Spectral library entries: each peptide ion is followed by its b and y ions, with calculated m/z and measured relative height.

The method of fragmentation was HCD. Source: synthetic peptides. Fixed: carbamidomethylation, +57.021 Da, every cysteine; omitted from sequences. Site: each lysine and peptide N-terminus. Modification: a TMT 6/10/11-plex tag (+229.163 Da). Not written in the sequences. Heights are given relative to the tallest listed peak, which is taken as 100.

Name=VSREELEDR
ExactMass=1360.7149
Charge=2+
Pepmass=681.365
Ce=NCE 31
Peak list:
175.119 | 79.98 [y1]
290.146 | 47.00 [y2]
329.239 | 1.00 [b1]
532.273 | 14.00 [y4]
536.795 | 1.00 [b7++]
572.372 | 3.00 [b3]
594.309 | 37.99 [b8++]
661.315 | 7.00 [y5]
701.414 | 5.00 [b4]
790.358 | 3.00 [y6]
830.457 | 13.00 [b5]
943.541 | 1.00 [b6]
1033.491 | 1.00 [y8]
1072.584 | 43.99 [b7]
1187.611 | 100.00 [b8]
END

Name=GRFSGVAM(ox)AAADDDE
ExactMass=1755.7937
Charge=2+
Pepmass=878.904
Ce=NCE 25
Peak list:
263.087 | 2.00 [y2]
378.114 | 3.00 [y3]
443.293 | 3.00 [b2]
493.141 | 3.00 [y4]
526.281 | 3.00 [b8++]
561.800 | 7.00 [b9++]
564.178 | 5.00 [y5]
590.361 | 2.00 [b3]
597.319 | 20.00 [b10++]
632.837 | 20.00 [b11++]
635.216 | 4.00 [y6]
677.393 | 2.00 [b4]
690.351 | 79.00 [b12++]
706.253 | 6.00 [y7]
747.864 | 83.98 [b13++]
805.378 | 100.00 [b14++]
833.483 | 5.00 [b6]
853.288 | 2.00 [y8]
904.520 | 5.00 [b7]
924.325 | 3.00 [y9]
1051.556 | 3.00 [b8]
1122.593 | 3.00 [b9]
1193.630 | 2.00 [b10]
1264.667 | 2.00 [b11]
END

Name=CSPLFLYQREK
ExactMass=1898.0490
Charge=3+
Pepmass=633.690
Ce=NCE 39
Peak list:
331.213 | 14.10 [y3++]
376.276 | 100.00 [y1]
390.201 | 53.86 [b1]
395.243 | 8.97 [y4++]
476.774 | 6.41 [y5++]
477.233 | 62.84 [b2]
505.318 | 60.25 [y2]
533.316 | 8.97 [y6++]
574.286 | 3.85 [b3]
606.851 | 7.69 [y7++]
661.419 | 5.13 [y3]
687.370 | 87.16 [b4]
697.876 | 11.54 [b9++]
711.919 | 58.98 [y9++]
755.435 | 56.40 [y10++]
762.398 | 5.13 [b10++]
834.438 | 67.97 [b5]
947.522 | 29.49 [b6]
952.541 | 14.10 [y5]
1065.625 | 11.54 [y6]
1110.586 | 19.23 [b7]
END

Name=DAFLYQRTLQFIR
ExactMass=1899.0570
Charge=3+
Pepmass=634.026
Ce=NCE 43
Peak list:
175.119 | 85.01 [y1]
288.203 | 8.00 [y2]
345.197 | 32.01 [b1]
416.234 | 52.00 [b2]
435.271 | 14.00 [y3]
467.285 | 2.00 [y7++]
531.314 | 2.00 [y8++]
562.309 | 14.00 [b7++]
563.303 | 100.00 [b3]
612.846 | 11.00 [y9++]
669.388 | 18.01 [y10++]
676.387 | 64.99 [b4]
733.404 | 40.99 [b10++]
742.922 | 2.00 [y11++]
777.462 | 24.00 [y6]
778.441 | 33.01 [y12++]
806.938 | 5.00 [b11++]
839.450 | 14.00 [b5]
863.480 | 3.00 [b12++]
967.509 | 3.00 [b6]
END

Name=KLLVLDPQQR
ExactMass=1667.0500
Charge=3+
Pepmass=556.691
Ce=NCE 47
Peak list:
175.119 | 18.01 [y1]
294.218 | 18.99 [b1++]
303.178 | 5.00 [y2]
350.760 | 25.00 [b2++]
407.302 | 33.01 [b3++]
431.236 | 2.00 [y3]
456.836 | 15.00 [b4++]
513.378 | 5.00 [b5++]
528.289 | 100.00 [y4]
570.891 | 18.01 [b6++]
587.428 | 6.00 [b1]
700.512 | 3.00 [b2]
756.400 | 1.00 [y6]
813.596 | 3.00 [b3]
855.468 | 1.00 [y7]
912.665 | 2.00 [b4]
968.552 | 1.00 [y8]
END

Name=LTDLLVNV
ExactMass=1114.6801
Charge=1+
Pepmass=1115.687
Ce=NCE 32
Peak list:
232.129 | 1.00 [y2]
343.254 | 18.01 [b1]
444.302 | 11.00 [b2]
559.329 | 100.00 [b3]
672.413 | 75.98 [b4]
785.497 | 98.00 [b5]
884.565 | 49.00 [b6]
998.608 | 14.00 [b7]
END

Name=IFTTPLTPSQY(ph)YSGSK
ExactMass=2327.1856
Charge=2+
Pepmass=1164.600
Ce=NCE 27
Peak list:
343.254 | 34.01 [b1]
376.276 | 13.00 [y1]
463.308 | 5.00 [y2]
490.323 | 22.00 [b2]
520.329 | 10.00 [y3]
591.370 | 25.00 [b3]
607.361 | 9.00 [y4]
663.302 | 3.00 [y9++]
692.418 | 100.00 [b4]
770.425 | 5.00 [y5]
818.895 | 8.00 [y12++]
869.419 | 3.00 [y13++]
902.555 | 23.00 [b6]
993.477 | 4.00 [y15++]
1003.603 | 52.00 [b7]
1013.454 | 4.00 [y6]
1187.687 | 2.00 [b9]
1228.545 | 4.00 [y8]
1315.746 | 2.00 [b10]
1325.598 | 42.99 [y9]
1426.645 | 9.00 [y10]
1636.782 | 34.01 [y12]
1721.839 | 1.00 [b12]
1737.830 | 5.00 [y13]
END

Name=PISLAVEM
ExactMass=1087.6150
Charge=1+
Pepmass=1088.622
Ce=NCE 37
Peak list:
327.223 | 6.00 [b1]
440.307 | 50.98 [b2]
527.339 | 100.00 [b3]
640.423 | 75.00 [b4]
711.460 | 89.99 [b5]
810.529 | 21.00 [b6]
939.571 | 12.00 [b7]
END

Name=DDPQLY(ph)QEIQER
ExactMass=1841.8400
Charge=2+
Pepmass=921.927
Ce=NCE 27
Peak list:
175.119 | 8.00 [y1]
304.162 | 2.00 [y2]
345.197 | 12.00 [b1]
432.220 | 4.00 [y3]
460.224 | 100.00 [b2]
545.304 | 4.00 [y4]
674.347 | 1.00 [y5]
685.335 | 3.00 [b4]
798.419 | 3.00 [b5]
802.405 | 1.00 [y6]
1041.449 | 2.00 [b6]
1045.435 | 2.00 [y7]
1158.519 | 2.00 [y8]
1298.550 | 2.00 [b8]
1383.630 | 30.00 [y10]
1411.634 | 2.00 [b9]
1498.657 | 3.00 [y11]
1668.736 | 1.00 [b11]
END